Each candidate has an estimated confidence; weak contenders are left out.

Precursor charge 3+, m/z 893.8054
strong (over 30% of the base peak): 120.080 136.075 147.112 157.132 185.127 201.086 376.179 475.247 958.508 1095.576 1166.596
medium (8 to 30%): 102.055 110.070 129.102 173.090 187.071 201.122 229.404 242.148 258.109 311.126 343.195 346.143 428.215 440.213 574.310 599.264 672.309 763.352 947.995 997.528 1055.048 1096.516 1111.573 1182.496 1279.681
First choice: IAGESLDVMVNGTLIAHGEVVVVNDK (99%)
Elemental formula: C116H195N31O39S
Error: -0.2 ppm
Intensity explained: 60%
Bonds covered: 14 of 25
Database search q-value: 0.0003
Taxon: Vibrio cholerae
Measured neutral mass: 2678.394 Da
Fragment assignments:
| m/z | ion |
|---|---|
| 147.112 | y(1) |
| 376.179 | y(3) |
| 475.247 | y(4) |
| 574.310 | y(5) |
| 958.508 | y(9) |
| 1095.576 | y(10) |
| 1166.596 | y(11) |
| 1279.681 | y(12) |
| 947.995 | y(18)^2 |
| 997.528 | y(19)^2 |
| 1055.048 | y(20)^2 |
| 1111.573 | y(21)^2 |
| 185.127 | b(2) |
| 242.148 | b(3) |
| 129.102 | y(1)-H2O |
| 440.213 | b(5)-H2O |
| 157.132 | a(2) |
| 187.071 | internal GE |
| 201.122 | internal SL |
| 102.055 | Imm-E |
| 110.070 | Imm-H |

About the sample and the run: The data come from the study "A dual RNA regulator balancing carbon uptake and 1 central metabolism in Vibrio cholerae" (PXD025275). Species of origin: Vibrio cholerae O1 biovar El Tor str. N16961. Anti-FLAG co-immunoprecipitation from mid-log LB cultures; SP3 cleanup, reduction, alkylation, trypsin digestion; nanoLC on Acclaim PepMap C18 (50 cm) coupled to Q Exactive Plus; Proteome Discoverer SequestHT search. Recorded for this sample: material: cell lysate immunoprecipitate; genotype: wild type with empty vector control; treatment: anti-FLAG pull-down; medium: LB; time: mid-log phase. Protein cleavage by trypsin. Fragmentation by HCD; spectra measured on Q Exactive Plus.